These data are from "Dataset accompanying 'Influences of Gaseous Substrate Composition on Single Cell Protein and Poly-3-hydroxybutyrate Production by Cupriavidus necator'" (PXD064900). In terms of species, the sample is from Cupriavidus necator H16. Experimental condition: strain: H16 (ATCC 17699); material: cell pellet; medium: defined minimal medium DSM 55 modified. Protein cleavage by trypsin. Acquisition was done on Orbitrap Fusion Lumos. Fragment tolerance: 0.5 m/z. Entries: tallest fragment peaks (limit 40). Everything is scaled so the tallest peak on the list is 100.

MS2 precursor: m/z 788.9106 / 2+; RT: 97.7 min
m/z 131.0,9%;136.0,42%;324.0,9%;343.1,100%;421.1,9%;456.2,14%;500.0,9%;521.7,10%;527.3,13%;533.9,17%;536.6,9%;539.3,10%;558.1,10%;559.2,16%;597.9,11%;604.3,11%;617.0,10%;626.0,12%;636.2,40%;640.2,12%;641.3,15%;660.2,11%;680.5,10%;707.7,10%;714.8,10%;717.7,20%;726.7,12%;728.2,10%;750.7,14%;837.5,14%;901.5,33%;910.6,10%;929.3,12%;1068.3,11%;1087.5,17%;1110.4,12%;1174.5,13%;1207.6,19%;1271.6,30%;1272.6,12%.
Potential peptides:
1. AAYPSSVLM(ox)NAIPAR - firm
Theoretical neutral mass: 1575.8079 Da
Precursor error: -0.8 ppm
Intensity explained: 55%
Cleavages seen: 9 of 14
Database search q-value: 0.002
Neutral mass: 1575.807 Da
Stretches of unproven order: S6-V7, L8-M9, P13-R15
Ion assignments: 343.1 is y3+, 456.2 is y4+, 527.3 is y5+, 641.3 is y6+, 901.5 is y8+, 1087.5 is y10+, 1174.5 is y11+, 1271.6 is y12+, 636.2 is y12++, 717.7 is y13++, 559.2 is b6-H2O+, 136.0 is imm(Y), 1272.6 is y12+ isotope